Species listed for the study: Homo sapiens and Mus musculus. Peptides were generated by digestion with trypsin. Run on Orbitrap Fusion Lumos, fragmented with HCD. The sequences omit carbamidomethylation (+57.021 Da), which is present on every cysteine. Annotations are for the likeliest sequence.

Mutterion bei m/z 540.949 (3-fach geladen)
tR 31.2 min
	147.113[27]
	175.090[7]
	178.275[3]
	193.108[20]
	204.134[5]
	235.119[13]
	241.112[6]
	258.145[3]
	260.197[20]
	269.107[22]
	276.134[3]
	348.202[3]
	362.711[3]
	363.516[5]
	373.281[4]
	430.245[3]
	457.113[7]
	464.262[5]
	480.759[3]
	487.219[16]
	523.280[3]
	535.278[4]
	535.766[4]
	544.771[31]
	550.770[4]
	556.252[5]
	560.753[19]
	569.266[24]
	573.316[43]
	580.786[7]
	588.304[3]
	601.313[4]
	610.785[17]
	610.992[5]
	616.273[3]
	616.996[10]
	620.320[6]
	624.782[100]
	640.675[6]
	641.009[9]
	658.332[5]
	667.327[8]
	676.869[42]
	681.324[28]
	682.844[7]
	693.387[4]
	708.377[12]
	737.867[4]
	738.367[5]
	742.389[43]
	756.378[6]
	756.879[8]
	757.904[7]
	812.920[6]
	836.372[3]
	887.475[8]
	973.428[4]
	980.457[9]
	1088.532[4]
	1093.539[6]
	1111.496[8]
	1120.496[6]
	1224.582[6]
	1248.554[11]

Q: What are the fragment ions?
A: 147.113 y1, 260.197 y2, 373.281 y3, 676.869 y11++, 742.389 y12++, 269.107 b2, 973.428 b8, 487.219 b8++, 1120.496 b9, 560.753 b9++, 1248.554 b10, 624.782 b10++, 681.324 b11++, 737.867 b12++, 616.273 b10-NH3++, 241.112 a2, 535.278 parent-NH3+++, 276.134 int FQ, 738.367 b12++ 13C

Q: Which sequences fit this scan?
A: HMGYRQAEFQILK
Confidence in the match: 99%

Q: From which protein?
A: MORC family CW-type zinc finger protein 4 (MORC4, Q8TE76, Homo sapiens), residues 831 to 843 (other genes whose proteins hold it: 1).

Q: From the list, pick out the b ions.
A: b2, b8, b9, b10, b11 and b12.